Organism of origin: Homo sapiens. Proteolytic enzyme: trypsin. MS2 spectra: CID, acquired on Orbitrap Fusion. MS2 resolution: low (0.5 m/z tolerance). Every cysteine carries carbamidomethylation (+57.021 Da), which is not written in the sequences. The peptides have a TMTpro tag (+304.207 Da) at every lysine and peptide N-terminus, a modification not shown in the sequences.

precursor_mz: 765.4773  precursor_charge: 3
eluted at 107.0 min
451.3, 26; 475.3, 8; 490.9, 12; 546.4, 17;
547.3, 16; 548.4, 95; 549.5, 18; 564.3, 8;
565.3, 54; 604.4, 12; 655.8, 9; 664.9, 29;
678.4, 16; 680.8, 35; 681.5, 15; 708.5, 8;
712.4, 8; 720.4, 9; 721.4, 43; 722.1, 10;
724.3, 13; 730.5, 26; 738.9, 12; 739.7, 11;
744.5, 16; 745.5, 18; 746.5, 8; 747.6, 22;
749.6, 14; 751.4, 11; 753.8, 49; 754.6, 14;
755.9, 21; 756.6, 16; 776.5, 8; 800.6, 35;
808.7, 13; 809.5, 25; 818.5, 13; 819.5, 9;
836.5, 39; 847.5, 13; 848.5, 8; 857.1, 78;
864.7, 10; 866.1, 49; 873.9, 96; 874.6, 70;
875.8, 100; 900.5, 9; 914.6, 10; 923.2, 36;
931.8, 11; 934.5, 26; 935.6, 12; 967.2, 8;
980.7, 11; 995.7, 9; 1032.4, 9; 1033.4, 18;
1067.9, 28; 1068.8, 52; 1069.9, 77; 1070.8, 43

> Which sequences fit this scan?
GLEATASPGLLKPK
Confidence: 0.99

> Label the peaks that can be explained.
451.3 = y1, 548.4 = y2, 980.7 = y3, 680.8 = y7^2, 564.3 = y11^3, 967.2 = y13^2, 475.3 = b2, 604.4 = b3, 776.5 = b5, 847.5 = b6, 934.5 = b7, 873.9 = b12^2, 549.5 = y2+i, 848.5 = b6+i, 935.6 = b7+i